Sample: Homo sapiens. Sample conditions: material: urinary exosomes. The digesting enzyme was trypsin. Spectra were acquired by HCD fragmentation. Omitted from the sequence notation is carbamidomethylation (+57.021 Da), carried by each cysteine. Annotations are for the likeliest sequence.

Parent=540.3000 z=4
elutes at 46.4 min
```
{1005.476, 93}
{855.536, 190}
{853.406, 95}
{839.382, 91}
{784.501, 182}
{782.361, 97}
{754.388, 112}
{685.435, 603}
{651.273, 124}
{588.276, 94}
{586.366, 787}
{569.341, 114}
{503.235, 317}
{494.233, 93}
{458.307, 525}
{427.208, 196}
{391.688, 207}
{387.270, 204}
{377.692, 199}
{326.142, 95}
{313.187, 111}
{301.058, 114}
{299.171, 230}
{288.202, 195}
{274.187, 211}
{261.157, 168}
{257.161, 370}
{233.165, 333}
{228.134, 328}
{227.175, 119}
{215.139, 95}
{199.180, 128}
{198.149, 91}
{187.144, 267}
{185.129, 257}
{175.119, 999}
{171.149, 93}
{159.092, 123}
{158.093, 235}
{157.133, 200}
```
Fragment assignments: 175.119 is y1, 274.187 is y2, 387.270 is y3, 458.307 is y4, 586.366 is y5, 685.435 is y6, 784.501 is y7, 855.536 is y8, 377.692 is b6^2, 158.093 is y1-NH3, 257.161 is y2-NH3, 569.341 is y5-NH3, 157.133 is internal IA-CO, 185.129 is internal IA, 187.144 is internal IT-CO, 215.139 is internal IT, 228.134 is internal VQ, 299.171 is internal VQA, 313.187 is internal QAI
Putative peptide: HHHTQITSTFIAVVQAIVR, 99%
Molecular formula: C97H156N30O26
Mass error: -4.5 ppm
Stretches of unproven order: H1-I6, T7-I11